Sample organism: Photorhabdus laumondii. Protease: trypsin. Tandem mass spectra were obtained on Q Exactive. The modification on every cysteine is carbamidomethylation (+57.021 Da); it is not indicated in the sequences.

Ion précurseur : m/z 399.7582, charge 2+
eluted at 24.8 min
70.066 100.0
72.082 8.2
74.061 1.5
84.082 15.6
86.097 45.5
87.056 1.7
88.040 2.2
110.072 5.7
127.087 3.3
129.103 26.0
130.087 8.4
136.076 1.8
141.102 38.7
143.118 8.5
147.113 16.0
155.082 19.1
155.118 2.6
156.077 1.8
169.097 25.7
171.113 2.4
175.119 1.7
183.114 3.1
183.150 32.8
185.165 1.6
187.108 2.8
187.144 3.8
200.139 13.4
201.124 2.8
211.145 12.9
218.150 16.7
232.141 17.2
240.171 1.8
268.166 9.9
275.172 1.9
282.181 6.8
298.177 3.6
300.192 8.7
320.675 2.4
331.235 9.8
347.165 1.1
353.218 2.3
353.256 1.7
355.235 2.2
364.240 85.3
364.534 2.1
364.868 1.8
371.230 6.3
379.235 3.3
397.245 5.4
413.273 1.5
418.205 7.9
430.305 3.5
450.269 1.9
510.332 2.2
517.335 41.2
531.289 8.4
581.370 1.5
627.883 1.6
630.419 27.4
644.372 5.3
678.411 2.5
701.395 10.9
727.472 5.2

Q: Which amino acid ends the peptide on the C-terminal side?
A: It is lysine (K).

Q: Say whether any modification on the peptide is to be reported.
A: None.

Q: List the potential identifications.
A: APISVIAK (0.99)

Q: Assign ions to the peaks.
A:
mz,ion
70.066,immonium P
72.082,immonium V
84.082,immonium K-NH3
86.097,immonium L/I
129.103,y1-H2O+
130.087,y1-NH3+
141.102,a2+
147.113,y1+
169.097,b2+
183.150,int(PI-CO)
187.108,int(SV)
200.139,y2-H2O+
201.124,y2-NH3+
211.145,int(PI)
218.150,y2+
282.181,b3+
298.177,int(PIS)
300.192,int(ISV)
331.235,y3+
355.235,y7-H2O++
364.240,y7++
371.230,int(SVIA)
397.245,int(PISV)
413.273,y4-NH3+
430.305,y4+
450.269,b5-H2O+
510.332,int(PISVI)
517.335,y5+
581.370,b6+
630.419,y6+
727.472,y7+